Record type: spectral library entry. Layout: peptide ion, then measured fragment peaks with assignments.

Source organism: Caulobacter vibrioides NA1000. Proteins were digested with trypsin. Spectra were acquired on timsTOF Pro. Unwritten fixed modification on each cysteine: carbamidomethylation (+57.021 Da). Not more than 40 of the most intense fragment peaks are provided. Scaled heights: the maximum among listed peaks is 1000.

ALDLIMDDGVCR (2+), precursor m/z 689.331
moz=220.725; i=45
moz=228.134; i=43
moz=288.201; i=51
moz=289.183; i=53
moz=300.154; i=122; ion=b3
moz=325.174; i=60
moz=335.144; i=63; ion=y2
moz=342.200; i=76; ion=internal LDL
moz=368.217; i=78
moz=385.247; i=115; ion=a4
moz=413.238; i=370; ion=b4
moz=426.669; i=53; ion=y7++
moz=431.193; i=131
moz=440.178; i=55
moz=491.241; i=328; ion=y4
moz=494.262; i=54
moz=498.331; i=70; ion=a5
moz=499.343; i=90
moz=526.326; i=383; ion=b5
moz=544.344; i=48
moz=559.698; i=49
moz=567.276; i=43
moz=573.311; i=43
moz=585.320; i=53
moz=603.290; i=56
moz=606.267; i=153; ion=y5
moz=608.274; i=71
moz=615.289; i=47
moz=629.367; i=76
moz=680.301; i=48
moz=680.330; i=45; ion=prec-H2O++
moz=687.278; i=44
moz=721.295; i=500; ion=y6
moz=852.332; i=1000; ion=y7
moz=854.339; i=461
moz=918.478; i=122
moz=965.416; i=613; ion=y8
moz=984.465; i=57
moz=1078.509; i=154; ion=y9
moz=1193.529; i=189; ion=y10
Probability correct: 99%

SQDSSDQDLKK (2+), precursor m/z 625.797
moz=244.096; i=18
moz=275.201; i=14
moz=313.107; i=15
moz=314.092; i=15
moz=376.143; i=15
moz=388.282; i=28
moz=388.296; i=31; ion=y3
moz=401.147; i=19
moz=418.157; i=29; ion=b4
moz=484.169; i=16
moz=486.733; i=17
moz=504.759; i=15
moz=507.238; i=14
moz=518.246; i=24; ion=y9++
moz=543.207; i=16
moz=562.342; i=15
moz=573.270; i=16; ion=y10-H2O++
moz=573.769; i=57; ion=y10-NH3++
moz=577.391; i=15
moz=582.287; i=14; ion=y10++
moz=591.778; i=14
moz=599.276; i=26
moz=599.772; i=58
moz=608.278; i=16
moz=616.798; i=27; ion=prec-H2O++
moz=617.274; i=29; ion=prec-NH3++
moz=617.293; i=60
moz=618.325; i=17
moz=630.206; i=14
moz=632.379; i=21
moz=664.289; i=18
moz=746.403; i=46; ion=y6
moz=761.287; i=18
moz=815.300; i=15
moz=833.438; i=58; ion=y7
moz=920.441; i=20
moz=920.466; i=111; ion=y8
moz=920.498; i=13
moz=1035.498; i=161; ion=y9
moz=1250.585; i=1000; ion=prec
Probability correct: 99%

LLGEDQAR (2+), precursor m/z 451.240
moz=224.157; i=25
moz=246.158; i=18; ion=y2
moz=266.158; i=23
moz=285.130; i=30
moz=297.124; i=19
moz=298.154; i=26
moz=298.184; i=27
moz=303.099; i=18
moz=320.126; i=18
moz=357.184; i=18; ion=y3-NH3
moz=359.246; i=27
moz=387.177; i=22
moz=387.208; i=28
moz=395.194; i=18
moz=429.240; i=20
moz=437.170; i=24
moz=443.253; i=17
moz=446.195; i=26
moz=482.237; i=27
moz=489.239; i=62; ion=y4
moz=490.256; i=29
moz=499.327; i=19
moz=519.223; i=17
moz=600.274; i=33; ion=y5-H2O
moz=608.364; i=23
moz=613.280; i=19
moz=625.374; i=24
moz=633.326; i=18
moz=658.273; i=63; ion=y6-NH3
moz=661.382; i=18
moz=675.306; i=1000; ion=y6
moz=677.289; i=17
moz=693.354; i=38
moz=703.363; i=26
moz=788.389; i=369; ion=y7
moz=789.419; i=48
moz=791.422; i=23
moz=798.363; i=60
moz=804.489; i=18
moz=864.336; i=18
Probability correct: 98%